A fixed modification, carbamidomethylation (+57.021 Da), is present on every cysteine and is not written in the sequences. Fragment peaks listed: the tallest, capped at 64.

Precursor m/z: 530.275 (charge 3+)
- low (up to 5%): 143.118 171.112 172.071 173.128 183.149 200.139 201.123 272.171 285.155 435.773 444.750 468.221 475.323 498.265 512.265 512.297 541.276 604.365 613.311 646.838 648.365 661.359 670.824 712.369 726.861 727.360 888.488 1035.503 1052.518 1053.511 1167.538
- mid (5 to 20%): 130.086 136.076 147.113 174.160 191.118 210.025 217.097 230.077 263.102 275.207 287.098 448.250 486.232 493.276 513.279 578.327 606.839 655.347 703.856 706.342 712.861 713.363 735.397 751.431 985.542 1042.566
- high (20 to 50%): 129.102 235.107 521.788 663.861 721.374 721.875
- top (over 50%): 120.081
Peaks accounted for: y1 +K = 147.113; y2 +K = 275.207; y4 +SL = 475.323; y5 +E = 604.365; y6 +F = 751.431; y7 +H = 888.488; y7^2+ = 444.750; y8 +P = 985.542; y8^2+ = 493.276; y9 +G = 1042.566; y9^2+ = 521.788; y10^2+ +L = 578.327; y11^2+ +G = 606.839; y12^2+ +N = 663.861; y13^2+ +D = 721.374; b2 +FD = 263.102; y1-H2O = 129.102; y1-NH3 = 130.086; y9-NH3^2+ = 513.279; y12-NH3^2+ = 655.347; y13-H2O^2+ = 712.369; a2 = 235.107; int. GL-CO = 143.118; int. GL = 171.112; int. NG = 172.071; int. SL-CO = 173.128; int. SL = 201.123; int. DN = 230.077; int. NGL = 285.155; int. DNG = 287.098; imm. F = 120.081; y13^2+ isotope = 721.875
Putative peptide: FDNGLGPHFESLKK
Posterior probability: 0.99
Modified residues: none | Explained intensity: 72% | Organism: Candida albicans | Precursor neutral mass: 1587.803 Da

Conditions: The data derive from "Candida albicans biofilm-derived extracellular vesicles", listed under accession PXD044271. The biological material was derived from Candida albicans. Conditions of this sample: strain: SC5314; material: biofilm-derived extracellular vesicles; medium: RPMI 1640 with HEPES; time: 48 h biofilm growth. Proteolytic enzyme: trypsin. Spectra from Q Exactive HF.